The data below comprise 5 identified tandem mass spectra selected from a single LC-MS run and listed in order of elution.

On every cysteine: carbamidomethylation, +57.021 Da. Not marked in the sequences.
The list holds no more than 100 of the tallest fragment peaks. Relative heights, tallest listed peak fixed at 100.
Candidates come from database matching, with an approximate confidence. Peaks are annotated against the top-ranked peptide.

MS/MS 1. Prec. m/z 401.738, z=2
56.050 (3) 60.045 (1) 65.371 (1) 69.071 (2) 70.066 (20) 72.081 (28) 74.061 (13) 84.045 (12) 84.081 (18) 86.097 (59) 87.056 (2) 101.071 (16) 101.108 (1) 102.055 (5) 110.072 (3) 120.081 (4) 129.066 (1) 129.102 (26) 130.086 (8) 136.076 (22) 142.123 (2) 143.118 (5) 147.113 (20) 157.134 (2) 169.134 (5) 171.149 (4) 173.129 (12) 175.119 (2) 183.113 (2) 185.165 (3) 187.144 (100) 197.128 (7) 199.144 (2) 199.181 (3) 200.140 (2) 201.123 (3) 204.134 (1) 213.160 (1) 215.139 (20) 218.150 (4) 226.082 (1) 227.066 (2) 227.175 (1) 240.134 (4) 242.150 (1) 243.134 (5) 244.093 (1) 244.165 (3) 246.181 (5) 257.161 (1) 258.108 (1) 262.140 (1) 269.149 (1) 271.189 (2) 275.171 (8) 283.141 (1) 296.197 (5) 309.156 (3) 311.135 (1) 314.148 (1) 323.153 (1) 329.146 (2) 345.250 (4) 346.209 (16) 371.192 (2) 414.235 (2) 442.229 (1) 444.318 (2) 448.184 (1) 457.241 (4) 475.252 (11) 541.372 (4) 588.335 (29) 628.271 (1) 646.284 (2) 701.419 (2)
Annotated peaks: 147.113 -> y1+; 218.150 -> y2+; 275.171 -> y3+; 346.209 -> y4+; 475.252 -> y5+; 588.335 -> y6+; 701.419 -> y7+; 215.139 -> b2+; 129.102 -> y1-H2O+; 130.086 -> y1-NH3+; 200.140 -> y2-H2O+; 201.123 -> y2-NH3+; 257.161 -> y3-H2O+; 457.241 -> y5-H2O+; 197.128 -> b2-H2O+; 74.061 -> a1+; 187.144 -> a2+; 101.071 -> AG-CO internal; 129.066 -> AG internal; 199.181 -> LI-CO internal; 227.175 -> LI internal; 243.134 -> IE internal; 258.108 -> EAG internal; 329.146 -> EAGA internal; 371.192 -> IEAG internal; 84.045 -> immonium E-H2O; 84.081 -> immonium K-NH3; 86.097 -> immonium L/I; 101.108 -> immonium K; 102.055 -> immonium E
Best hit: TLIEAGAK
Confidence: 99%
Intensity explained: 69% | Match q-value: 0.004 | Organism: Acetivibrio thermocellus | Observed mass: 801.461 Da

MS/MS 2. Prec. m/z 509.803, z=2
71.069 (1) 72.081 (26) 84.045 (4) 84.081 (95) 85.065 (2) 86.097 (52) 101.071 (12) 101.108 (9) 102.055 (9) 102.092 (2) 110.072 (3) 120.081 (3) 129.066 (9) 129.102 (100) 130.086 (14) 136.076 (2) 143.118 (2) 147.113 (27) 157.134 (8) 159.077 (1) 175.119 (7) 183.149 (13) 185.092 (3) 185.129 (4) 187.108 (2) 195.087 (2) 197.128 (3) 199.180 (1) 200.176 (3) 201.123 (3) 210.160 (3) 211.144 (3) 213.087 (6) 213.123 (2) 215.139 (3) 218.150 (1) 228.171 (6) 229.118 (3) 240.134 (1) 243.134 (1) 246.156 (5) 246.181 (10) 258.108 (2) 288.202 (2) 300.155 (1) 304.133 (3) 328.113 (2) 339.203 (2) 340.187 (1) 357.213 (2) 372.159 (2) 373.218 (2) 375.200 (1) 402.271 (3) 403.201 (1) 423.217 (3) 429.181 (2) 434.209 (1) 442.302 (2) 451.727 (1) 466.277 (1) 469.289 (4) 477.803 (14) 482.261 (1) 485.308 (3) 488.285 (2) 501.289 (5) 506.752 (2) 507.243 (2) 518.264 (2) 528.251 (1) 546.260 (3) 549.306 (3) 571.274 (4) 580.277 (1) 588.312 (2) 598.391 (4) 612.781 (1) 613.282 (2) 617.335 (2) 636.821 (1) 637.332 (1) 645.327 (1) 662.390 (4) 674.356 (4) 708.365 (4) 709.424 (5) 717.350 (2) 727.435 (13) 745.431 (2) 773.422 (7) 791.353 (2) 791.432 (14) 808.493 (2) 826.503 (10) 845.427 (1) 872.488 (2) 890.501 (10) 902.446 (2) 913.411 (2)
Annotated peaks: 147.113 -> y1+; 246.181 -> y2+; 402.271 -> y4+; 549.306 -> y5+; 662.390 -> y6+; 791.432 -> y7+; 890.501 -> y8+; 228.171 -> b2+; 357.213 -> b3+; 617.335 -> b5+; 674.356 -> b6+; 773.422 -> b7+; 872.488 -> b8+; 129.102 -> y1-H2O+; 130.086 -> y1-NH3+; 485.308 -> y5-CH4SO+; 598.391 -> y6-CH4SO+; 727.435 -> y7-CH4SO+; 826.503 -> y8-CH4SO+; 210.160 -> b2-H2O+; 211.144 -> b2-NH3+; 339.203 -> b3-H2O+; 340.187 -> b3-NH3+; 709.424 -> b7-CH4SO+; 808.493 -> b8-CH4SO+; 101.108 -> a1+; 200.176 -> a2+; 745.431 -> a7+; 477.803 -> parent-CH4SO++; 501.289 -> parent-NH3++; 304.133 -> M[Oxidation]GV internal; 403.201 -> M[Oxidation]GVV internal; 72.081 -> immonium V; 84.045 -> immonium E-H2O; 84.081 -> immonium K-NH3; 86.097 -> immonium L/I; 102.055 -> immonium E
Best hit: KVEIM[Oxidation]GVVK
Confidence: 99%
Intensity explained: 73% | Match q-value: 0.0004 | Organism: Acetivibrio thermocellus | Observed mass: 1017.591 Da

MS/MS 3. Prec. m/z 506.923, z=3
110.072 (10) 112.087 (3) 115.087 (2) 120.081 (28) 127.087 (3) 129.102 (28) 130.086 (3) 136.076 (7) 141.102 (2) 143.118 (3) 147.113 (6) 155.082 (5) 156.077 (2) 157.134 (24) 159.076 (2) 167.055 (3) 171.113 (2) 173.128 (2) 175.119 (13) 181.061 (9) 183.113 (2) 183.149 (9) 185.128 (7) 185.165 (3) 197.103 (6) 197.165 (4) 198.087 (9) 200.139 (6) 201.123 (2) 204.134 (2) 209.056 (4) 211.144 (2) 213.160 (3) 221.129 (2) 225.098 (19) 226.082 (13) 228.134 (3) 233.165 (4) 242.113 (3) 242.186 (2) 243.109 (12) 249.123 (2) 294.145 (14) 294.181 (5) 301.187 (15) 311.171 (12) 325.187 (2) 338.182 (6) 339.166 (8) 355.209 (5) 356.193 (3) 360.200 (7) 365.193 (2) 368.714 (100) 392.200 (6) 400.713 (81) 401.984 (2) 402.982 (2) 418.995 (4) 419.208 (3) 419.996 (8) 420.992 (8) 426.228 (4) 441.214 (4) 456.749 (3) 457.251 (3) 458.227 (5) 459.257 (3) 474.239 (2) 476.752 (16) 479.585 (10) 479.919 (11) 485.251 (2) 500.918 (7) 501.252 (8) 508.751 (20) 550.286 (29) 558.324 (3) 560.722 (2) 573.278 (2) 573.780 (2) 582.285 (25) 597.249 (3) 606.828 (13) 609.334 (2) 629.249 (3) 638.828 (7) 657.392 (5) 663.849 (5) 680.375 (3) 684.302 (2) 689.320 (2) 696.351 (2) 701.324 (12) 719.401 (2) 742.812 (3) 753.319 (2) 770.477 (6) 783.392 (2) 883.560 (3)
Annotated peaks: 175.119 -> y1+; 419.208 -> y3+; 400.713 -> y6++; 458.227 -> y7++; 508.751 -> y8++; 582.285 -> y9++; 638.828 -> y10++; 243.109 -> b2+; 356.193 -> b3+; 355.209 -> y3-CH4SO+; 783.392 -> y6-NH3+; 368.714 -> y6-CH4SO++; 392.200 -> y6-NH3++; 426.228 -> y7-CH4SO++; 476.752 -> y8-CH4SO++; 550.286 -> y9-CH4SO++; 573.278 -> y9-H2O++; 606.828 -> y10-CH4SO++; 225.098 -> b2-H2O+; 226.082 -> b2-NH3+; 338.182 -> b3-H2O+; 339.166 -> b3-NH3+; 485.251 -> b4-H2O+; 701.324 -> b6-H2O+; 500.918 -> parent-H2O+++; 112.087 -> immonium R-NH3; 120.081 -> immonium F; 501.252 -> parent-H2O+++ iso1; 573.780 -> y9-H2O++ iso1
Best hit: QNIFTDPQRPM[Oxidation]R
Confidence: 99%
Intensity explained: 56% | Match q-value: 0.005 | Organism: Tepidanaerobacter acetatoxydans | Observed mass: 1517.747 Da

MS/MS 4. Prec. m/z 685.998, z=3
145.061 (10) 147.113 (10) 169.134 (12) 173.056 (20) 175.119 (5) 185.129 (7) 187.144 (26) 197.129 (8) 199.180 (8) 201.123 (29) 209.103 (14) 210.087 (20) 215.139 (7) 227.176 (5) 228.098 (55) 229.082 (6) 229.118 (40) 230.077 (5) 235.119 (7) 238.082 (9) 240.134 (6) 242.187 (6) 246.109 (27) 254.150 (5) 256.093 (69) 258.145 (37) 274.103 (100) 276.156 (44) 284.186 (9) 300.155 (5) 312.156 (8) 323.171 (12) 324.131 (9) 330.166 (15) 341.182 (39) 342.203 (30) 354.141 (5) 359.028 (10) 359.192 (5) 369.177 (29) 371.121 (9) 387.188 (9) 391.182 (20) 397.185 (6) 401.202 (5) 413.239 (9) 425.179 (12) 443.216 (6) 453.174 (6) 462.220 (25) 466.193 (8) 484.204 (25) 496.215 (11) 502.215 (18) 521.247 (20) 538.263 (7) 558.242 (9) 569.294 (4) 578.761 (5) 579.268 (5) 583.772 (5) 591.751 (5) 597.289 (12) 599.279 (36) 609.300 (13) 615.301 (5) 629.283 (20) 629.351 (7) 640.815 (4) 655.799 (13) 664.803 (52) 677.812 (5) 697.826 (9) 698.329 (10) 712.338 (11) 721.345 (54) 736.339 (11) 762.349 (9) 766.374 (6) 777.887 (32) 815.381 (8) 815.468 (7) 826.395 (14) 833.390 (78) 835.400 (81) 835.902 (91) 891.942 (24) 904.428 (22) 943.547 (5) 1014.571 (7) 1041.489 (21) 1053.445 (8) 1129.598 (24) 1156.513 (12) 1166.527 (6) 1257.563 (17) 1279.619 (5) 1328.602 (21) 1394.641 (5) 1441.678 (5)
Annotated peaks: 147.113 -> y1+; 276.156 -> y2+; 391.182 -> y3+; 462.220 -> y4+; 599.279 -> y5+; 736.339 -> y6+; 833.390 -> y7+; 904.428 -> y8+; 1041.489 -> y9+; 521.247 -> y9++; 1156.513 -> y10+; 578.761 -> y10++; 1257.563 -> y11+; 629.283 -> y11++; 1328.602 -> y12+; 664.803 -> y12++; 1441.678 -> y13+; 721.345 -> y13++; 777.887 -> y14++; 835.400 -> y15++; 891.942 -> y16++; 173.056 -> b2+; 274.103 -> b3+; 387.188 -> b4+; 502.215 -> b5+; 615.301 -> b6+; 258.145 -> y2-H2O+; 815.381 -> y7-H2O+; 655.799 -> y12-H2O++; 712.338 -> y13-H2O++; 826.395 -> y15-H2O++; 256.093 -> b3-H2O+; 369.177 -> b4-H2O+; 484.204 -> b5-H2O+; 597.289 -> b6-H2O+; 145.061 -> a2+; 246.109 -> a3+; 359.192 -> a4+; 185.129 -> IA internal; 187.144 -> TI-CO internal; 197.129 -> TI-H2O internal; 199.180 -> II-CO internal; 201.123 -> ID-CO internal; 209.103 -> HA internal; 215.139 -> TI internal; 227.176 -> II internal; 229.118 -> ID internal; 235.119 -> PH internal; 312.156 -> TID-H2O internal; 324.131 -> DHA internal; 330.166 -> TID internal; 342.203 -> IDI internal; 354.141 -> TDH internal; 401.202 -> IATD internal; 413.239 -> DIIA internal; 425.179 -> ATDH internal; 443.216 -> HAPH internal; 453.174 -> HADE internal; 558.242 -> PHHAD internal; 579.268 -> y10++ iso1; 835.902 -> y15++ iso1
Best hit: DGTIDIIATDHAPHHADEK
Confidence: 99%
Intensity explained: 78% | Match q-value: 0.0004 | Organism: Acetivibrio thermocellus | Observed mass: 2054.972 Da

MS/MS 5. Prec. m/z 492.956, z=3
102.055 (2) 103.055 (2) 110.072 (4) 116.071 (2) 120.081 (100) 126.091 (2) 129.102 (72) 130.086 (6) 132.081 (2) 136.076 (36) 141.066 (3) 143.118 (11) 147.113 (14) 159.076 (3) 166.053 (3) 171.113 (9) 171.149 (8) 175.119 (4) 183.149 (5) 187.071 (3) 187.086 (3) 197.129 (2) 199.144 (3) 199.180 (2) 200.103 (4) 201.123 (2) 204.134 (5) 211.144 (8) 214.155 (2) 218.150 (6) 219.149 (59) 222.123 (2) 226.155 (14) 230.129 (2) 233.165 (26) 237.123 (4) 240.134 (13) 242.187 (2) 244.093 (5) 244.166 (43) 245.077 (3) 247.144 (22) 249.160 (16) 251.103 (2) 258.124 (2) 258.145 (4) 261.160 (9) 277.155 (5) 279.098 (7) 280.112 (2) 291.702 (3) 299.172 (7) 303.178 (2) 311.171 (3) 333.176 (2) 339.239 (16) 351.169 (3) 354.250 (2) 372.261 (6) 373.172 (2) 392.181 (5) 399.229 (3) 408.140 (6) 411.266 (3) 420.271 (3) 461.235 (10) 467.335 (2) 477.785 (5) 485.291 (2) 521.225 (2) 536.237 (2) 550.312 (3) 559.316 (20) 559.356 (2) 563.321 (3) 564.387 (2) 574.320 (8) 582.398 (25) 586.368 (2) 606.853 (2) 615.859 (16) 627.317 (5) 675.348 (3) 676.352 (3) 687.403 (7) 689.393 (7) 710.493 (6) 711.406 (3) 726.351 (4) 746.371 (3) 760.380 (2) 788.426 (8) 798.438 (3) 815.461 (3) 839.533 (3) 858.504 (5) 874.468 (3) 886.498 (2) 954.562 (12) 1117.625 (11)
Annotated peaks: 147.113 -> y1+; 244.166 -> y2+; 372.261 -> y3+; 582.398 -> y5+; 291.702 -> y5++; 710.493 -> y6+; 839.533 -> y7+; 420.271 -> y7++; 954.562 -> y8+; 477.785 -> y8++; 1117.625 -> y9+; 559.316 -> y9++; 615.859 -> y10++; 689.393 -> y11++; 247.144 -> b2+; 129.102 -> y1-H2O+; 130.086 -> y1-NH3+; 226.155 -> y2-H2O+; 354.250 -> y3-H2O+; 467.335 -> y4-H2O+; 411.266 -> y7-H2O++; 550.312 -> y9-H2O++; 606.853 -> y10-H2O++; 219.149 -> a2+; 183.149 -> PI-CO internal; 211.144 -> PI internal; 233.165 -> FI-CO internal; 240.134 -> EK-H2O internal; 242.187 -> IK internal; 245.077 -> DE internal; 249.160 -> IY-CO internal; 251.103 -> YD-CO internal; 258.145 -> EK internal; 261.160 -> FI internal; 277.155 -> IY internal; 279.098 -> YD internal; 339.239 -> KPI internal; 373.172 -> DEK internal; 392.181 -> IYD internal; 408.140 -> YDE internal; 521.225 -> IYDE internal; 536.237 -> YDEK internal; 102.055 -> immonium E; 120.081 -> immonium F; 136.076 -> immonium Y
Best hit: VFIYDEKPIKPK
Confidence: 99%
Intensity explained: 76% | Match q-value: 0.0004 | Organism: Coprothermobacter proteolyticus | Observed mass: 1475.846 Da

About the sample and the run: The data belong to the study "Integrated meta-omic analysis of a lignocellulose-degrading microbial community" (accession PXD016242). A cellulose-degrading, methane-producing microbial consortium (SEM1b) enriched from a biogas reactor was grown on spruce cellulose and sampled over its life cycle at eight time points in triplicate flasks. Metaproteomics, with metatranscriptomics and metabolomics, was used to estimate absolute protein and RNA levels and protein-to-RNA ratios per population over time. Sample conditions: organism: SEM1b microbial consortium (Ruminiclostridium thermocellum, Coprothermobacter proteolyticus, Methanothermobacter thermautotrophicus and others); material: cells from culture; medium: spruce cellulose medium; time: 38 h. The protease used was trypsin. The mass spectrometer used was Q Exactive, with HCD as the fragmentation method.